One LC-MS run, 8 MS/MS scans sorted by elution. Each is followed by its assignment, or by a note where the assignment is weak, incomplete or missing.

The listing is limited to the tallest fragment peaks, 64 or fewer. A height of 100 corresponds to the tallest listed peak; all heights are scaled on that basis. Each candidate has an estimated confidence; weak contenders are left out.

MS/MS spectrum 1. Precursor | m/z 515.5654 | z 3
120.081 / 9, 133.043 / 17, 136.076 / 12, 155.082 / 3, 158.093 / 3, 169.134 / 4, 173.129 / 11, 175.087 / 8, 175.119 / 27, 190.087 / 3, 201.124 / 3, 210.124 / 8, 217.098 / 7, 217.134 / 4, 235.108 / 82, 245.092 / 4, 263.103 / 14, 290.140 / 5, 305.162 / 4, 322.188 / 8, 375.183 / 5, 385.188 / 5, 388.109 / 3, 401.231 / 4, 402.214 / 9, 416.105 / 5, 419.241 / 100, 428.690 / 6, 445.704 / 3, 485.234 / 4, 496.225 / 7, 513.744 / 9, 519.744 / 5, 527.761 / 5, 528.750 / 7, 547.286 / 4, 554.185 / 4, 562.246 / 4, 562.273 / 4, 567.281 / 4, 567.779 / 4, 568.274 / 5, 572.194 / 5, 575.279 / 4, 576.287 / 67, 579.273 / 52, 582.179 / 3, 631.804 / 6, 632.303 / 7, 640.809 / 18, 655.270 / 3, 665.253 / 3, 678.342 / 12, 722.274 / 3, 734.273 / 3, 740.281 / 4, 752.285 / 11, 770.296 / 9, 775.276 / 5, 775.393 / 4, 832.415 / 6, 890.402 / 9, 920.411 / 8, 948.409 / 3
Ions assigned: 175.119 -> y1; 322.188 -> y2; 419.241 -> y3; 210.124 -> y3²⁺; 579.273 -> y4; 290.140 -> y4²⁺; 678.342 -> y5; 775.393 -> y6; 832.415 -> y7; 263.103 -> b2; 416.105 -> b3; 770.296 -> b7; 158.093 -> y1-NH3; 305.162 -> y2-NH3; 401.231 -> y3-H2O; 402.214 -> y3-NH3; 562.246 -> y4-NH3; 245.092 -> b2-H2O; 582.179 -> b5-H2O; 752.285 -> b7-H2O; 948.409 -> b9-H2O; 235.108 -> a2; 388.109 -> a3; 155.082 -> internal GP; 173.129 -> internal SL-CO; 201.124 -> internal SL; 120.081 -> imm(F); 133.043 -> imm(C(cam))
Top hit: DFEPSLGPVC(cam)PFR with an aluminium ion in place of three protons (+23.958 Da); the site is not settled
ID confidence: 90%
Close rivals: -
Source protein: Decorin (DCN, P07585)

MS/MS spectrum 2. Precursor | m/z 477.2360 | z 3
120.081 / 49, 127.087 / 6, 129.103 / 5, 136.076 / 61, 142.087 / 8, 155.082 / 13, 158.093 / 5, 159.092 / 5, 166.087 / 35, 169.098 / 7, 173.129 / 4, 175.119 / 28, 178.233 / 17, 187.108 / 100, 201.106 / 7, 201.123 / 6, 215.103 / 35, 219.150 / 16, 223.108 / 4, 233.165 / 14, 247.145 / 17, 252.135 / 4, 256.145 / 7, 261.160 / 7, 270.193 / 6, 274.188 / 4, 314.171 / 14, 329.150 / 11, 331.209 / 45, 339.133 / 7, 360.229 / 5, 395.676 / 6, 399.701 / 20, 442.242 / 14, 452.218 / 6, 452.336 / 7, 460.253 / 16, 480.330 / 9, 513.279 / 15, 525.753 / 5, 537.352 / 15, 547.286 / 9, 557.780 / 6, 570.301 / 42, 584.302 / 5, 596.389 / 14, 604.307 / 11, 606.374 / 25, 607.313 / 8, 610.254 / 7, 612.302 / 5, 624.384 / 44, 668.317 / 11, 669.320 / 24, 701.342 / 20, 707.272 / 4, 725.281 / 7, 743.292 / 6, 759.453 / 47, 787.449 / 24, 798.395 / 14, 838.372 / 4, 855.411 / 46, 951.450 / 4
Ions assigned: 175.119 -> y1; 274.188 -> y2; 331.209 -> y3; 460.253 -> y4; 547.286 -> y5; 604.307 -> y6; 743.292 -> y7; 215.103 -> b2; 314.171 -> b3; 158.093 -> y1-NH3; 442.242 -> y4-H2O; 725.281 -> y7-H2O; 838.372 -> y8-H2O; 951.450 -> y9-H2O; 187.108 -> a2; 360.229 -> internal VFL; 120.081 -> imm(F)
Top hit: DVVFLLDGSEGVR + an aluminium ion in place of three protons (+23.958 Da) (site open)
ID confidence: 90%
Close rivals: -
Source protein: Collagen alpha-3(VI) chain (COL6A3, P12111)

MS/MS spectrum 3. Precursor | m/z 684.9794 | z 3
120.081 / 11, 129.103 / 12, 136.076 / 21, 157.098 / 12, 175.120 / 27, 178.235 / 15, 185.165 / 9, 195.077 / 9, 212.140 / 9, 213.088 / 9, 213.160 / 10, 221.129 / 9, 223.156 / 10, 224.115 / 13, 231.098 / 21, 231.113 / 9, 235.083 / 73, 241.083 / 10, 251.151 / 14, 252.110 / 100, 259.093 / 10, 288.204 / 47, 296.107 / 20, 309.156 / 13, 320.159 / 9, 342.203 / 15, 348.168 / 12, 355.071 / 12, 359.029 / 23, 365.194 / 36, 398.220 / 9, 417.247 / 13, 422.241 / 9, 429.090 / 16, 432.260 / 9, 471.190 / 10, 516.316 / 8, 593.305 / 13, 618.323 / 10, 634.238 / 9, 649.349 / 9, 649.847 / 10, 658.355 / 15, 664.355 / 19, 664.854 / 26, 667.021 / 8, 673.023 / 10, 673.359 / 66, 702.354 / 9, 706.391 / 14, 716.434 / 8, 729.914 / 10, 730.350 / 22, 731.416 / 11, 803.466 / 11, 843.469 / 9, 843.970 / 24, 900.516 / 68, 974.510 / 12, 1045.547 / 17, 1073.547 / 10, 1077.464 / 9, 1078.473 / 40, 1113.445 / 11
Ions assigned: 1078.473 -> y8; 259.093 -> b2; 241.083 -> b2-H2O; 231.098 -> a2; 120.081 -> imm(F); 136.076 -> imm(Y)
Top hit: EEFTAFLHPEEYDYMK(+4)
ID confidence: 25%
Close rivals: -

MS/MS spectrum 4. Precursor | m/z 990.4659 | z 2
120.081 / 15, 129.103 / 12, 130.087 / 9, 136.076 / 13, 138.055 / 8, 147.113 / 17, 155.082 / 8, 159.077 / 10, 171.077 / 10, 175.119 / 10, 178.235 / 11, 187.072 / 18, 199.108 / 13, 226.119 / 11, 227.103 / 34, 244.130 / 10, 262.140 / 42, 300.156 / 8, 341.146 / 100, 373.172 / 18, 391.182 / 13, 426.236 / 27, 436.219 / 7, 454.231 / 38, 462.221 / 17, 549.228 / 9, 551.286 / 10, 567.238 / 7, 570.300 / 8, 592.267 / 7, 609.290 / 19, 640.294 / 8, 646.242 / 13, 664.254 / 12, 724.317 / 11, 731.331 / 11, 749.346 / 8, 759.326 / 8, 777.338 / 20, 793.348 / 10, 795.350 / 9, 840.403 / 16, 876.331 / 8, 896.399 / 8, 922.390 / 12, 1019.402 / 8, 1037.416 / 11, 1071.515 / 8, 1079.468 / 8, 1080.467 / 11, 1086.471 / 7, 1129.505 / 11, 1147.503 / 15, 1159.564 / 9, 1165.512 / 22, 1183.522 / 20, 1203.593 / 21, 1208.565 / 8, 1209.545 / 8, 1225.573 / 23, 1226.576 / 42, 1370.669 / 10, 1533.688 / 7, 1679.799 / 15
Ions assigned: 147.113 -> y1; 262.140 -> y2; 391.182 -> y3; 462.221 -> y4; 609.290 -> y5; 724.317 -> y6; 795.350 -> y7; 896.399 -> y8; 1203.593 -> y11; 187.072 -> b2; 300.156 -> b3; 664.254 -> b6; 777.338 -> b7; 129.103 -> y1-H2O; 130.087 -> y1-NH3; 244.130 -> y2-H2O; 373.172 -> y3-H2O; 592.267 -> y5-NH3; 646.242 -> b6-H2O; 759.326 -> b7-H2O; 159.077 -> a2; 749.346 -> a7; 120.081 -> imm(F)
Top hit: DAIPENLPPLTADFAEDK + an aluminium ion in place of three protons (+23.958 Da) (site open)
ID confidence: 90%
Close rivals: -
Source protein: Albumin (ALB, P02769)

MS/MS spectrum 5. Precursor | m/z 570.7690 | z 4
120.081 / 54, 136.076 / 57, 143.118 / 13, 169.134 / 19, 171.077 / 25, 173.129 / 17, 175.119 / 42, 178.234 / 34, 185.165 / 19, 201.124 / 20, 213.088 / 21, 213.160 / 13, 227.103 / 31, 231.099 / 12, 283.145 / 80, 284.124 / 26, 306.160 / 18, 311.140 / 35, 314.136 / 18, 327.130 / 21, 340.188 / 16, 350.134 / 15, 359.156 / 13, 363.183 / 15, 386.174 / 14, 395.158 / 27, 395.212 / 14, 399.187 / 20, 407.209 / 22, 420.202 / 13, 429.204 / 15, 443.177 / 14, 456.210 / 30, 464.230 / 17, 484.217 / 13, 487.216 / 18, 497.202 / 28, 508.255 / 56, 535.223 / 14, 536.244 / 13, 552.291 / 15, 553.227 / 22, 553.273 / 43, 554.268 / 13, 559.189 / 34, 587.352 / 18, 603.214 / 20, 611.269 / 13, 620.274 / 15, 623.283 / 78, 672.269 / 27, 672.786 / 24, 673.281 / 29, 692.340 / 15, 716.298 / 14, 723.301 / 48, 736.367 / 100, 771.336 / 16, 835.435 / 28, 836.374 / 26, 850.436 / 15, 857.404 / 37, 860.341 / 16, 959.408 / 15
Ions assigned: 175.119 -> y1; 306.160 -> y2; 407.209 -> y3; 508.255 -> y4; 623.283 -> y5; 736.367 -> y6; 835.435 -> y7; 311.140 -> b2; 497.202 -> b4; 860.341 -> b7; 959.408 -> b8; 283.145 -> a2; 284.124 -> internal EGP; 350.134 -> internal YEG; 120.081 -> imm(F); 136.076 -> imm(Y)
Top hit: FYEGPELVADSNVVLDTTMR + an aluminium ion in place of three protons (+23.958 Da) (site open)
ID confidence: 90%
Close rivals: -
Source protein: Cartilage oligomeric matrix protein (COMP, P49747)

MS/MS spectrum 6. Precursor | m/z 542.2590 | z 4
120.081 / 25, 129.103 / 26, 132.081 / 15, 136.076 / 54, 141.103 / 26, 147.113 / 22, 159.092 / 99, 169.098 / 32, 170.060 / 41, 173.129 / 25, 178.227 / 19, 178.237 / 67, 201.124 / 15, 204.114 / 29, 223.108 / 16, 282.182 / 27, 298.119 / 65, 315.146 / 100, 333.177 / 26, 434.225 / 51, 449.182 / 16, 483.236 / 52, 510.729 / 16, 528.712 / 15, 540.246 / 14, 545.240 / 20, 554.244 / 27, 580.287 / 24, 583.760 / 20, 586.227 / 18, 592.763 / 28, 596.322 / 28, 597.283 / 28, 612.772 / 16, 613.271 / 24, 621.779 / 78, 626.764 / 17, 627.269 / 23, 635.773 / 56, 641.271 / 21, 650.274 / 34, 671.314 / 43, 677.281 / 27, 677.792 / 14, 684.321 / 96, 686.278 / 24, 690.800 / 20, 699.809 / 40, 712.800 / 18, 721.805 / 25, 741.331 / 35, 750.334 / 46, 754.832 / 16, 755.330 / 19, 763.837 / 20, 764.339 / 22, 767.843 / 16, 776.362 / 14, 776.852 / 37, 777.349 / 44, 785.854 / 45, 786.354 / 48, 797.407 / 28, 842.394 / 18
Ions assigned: 147.113 -> y1; 333.177 -> y3; 434.225 -> y4; 597.283 -> y5; 684.321 -> y6; 797.407 -> y7; 650.274 -> y11²⁺; 699.809 -> y12²⁺; 750.334 -> y13²⁺; 785.854 -> y14²⁺; 842.394 -> y15²⁺; 315.146 -> b2; 483.236 -> b4; 596.322 -> b5; 129.103 -> y1-H2O; 641.271 -> y11-H2O²⁺; 690.800 -> y12-H2O²⁺; 741.331 -> y13-H2O²⁺; 776.852 -> y14-H2O²⁺; 298.119 -> b2-NH3; 141.103 -> internal PA-CO; 169.098 -> internal PA; 173.129 -> internal TV-CO; 201.124 -> internal TV; 282.182 -> internal PAI; 136.076 -> imm(Y); 159.092 -> imm(W); 777.349 -> y14-H2O²⁺ iso1; 786.354 -> y14²⁺ iso1
Top hit: WQPAIATVDSYVISYTGEK and a calcium ion in place of two protons (+37.947 Da), position not fixed by the fragments
ID confidence: 90%
Close rivals: -
Source protein: Tenascin (TNC, P24821)

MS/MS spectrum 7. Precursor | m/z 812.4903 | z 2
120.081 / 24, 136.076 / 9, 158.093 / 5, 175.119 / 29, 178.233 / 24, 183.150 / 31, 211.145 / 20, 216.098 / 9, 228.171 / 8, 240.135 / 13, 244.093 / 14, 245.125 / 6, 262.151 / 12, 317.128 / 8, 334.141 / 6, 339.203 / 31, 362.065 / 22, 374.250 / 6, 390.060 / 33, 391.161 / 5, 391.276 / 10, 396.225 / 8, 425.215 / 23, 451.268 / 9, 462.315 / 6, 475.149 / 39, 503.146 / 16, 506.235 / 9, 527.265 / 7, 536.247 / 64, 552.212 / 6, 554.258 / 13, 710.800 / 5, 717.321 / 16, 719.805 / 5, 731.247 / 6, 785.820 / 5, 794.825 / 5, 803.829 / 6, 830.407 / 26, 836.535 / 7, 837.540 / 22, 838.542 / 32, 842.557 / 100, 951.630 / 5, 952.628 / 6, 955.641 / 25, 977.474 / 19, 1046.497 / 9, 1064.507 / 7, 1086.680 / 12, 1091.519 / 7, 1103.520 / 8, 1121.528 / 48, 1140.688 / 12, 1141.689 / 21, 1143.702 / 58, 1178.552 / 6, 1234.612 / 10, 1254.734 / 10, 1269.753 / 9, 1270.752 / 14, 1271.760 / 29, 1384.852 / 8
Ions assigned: 391.276 -> y3; 462.315 -> y4; 842.557 -> y8; 955.641 -> y9; 1086.680 -> y10; 1143.702 -> y11; 1271.760 -> y12; 1384.852 -> y13; 240.135 -> b3; 374.250 -> y3-NH3; 1254.734 -> y12-NH3; 317.128 -> internal QGM; 339.203 -> internal PLQ; 396.225 -> internal PLQG; 527.265 -> internal PLQGM
Top hit: AAPLQGMLPGLLAPLR(+6)
ID confidence: 99%
Close rivals: -
Elemental formula: C68[13C]6H128N20O18S
Calculated mass: 1622.9637 Da
Cleavages seen: 8 of 15
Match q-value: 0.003
Source protein: Collagen alpha-3(VI) chain (COL6A3, P12111)
Residues the ladder does not order: A1-P3, P9-L12, P14-R16

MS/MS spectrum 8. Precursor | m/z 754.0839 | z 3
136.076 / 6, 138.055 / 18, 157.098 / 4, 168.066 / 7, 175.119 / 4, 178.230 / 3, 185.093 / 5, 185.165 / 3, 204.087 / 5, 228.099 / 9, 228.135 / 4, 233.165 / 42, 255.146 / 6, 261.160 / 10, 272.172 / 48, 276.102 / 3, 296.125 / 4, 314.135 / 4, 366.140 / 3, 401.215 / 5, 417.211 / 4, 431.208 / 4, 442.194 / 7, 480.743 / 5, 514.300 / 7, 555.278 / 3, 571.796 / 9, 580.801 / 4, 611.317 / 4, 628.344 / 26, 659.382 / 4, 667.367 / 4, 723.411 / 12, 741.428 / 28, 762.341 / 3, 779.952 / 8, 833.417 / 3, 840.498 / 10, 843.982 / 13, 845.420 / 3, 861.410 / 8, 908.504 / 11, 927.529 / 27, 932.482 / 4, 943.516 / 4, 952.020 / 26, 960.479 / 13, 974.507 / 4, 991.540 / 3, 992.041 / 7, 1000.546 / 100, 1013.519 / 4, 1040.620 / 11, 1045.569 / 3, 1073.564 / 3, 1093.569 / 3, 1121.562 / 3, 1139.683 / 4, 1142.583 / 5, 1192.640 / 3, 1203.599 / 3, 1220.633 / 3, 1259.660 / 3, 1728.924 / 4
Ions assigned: no assignments
Top hit: not identified

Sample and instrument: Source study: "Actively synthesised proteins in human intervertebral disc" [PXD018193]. Organism: Homo sapiens. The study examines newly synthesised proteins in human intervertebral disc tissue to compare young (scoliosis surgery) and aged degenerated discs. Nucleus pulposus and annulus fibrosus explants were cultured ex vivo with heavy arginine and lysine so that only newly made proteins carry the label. The digest was prepared with trypsin. The peptide ions were fragmented by HCD; the mass spectrometer was Orbitrap Fusion Lumos.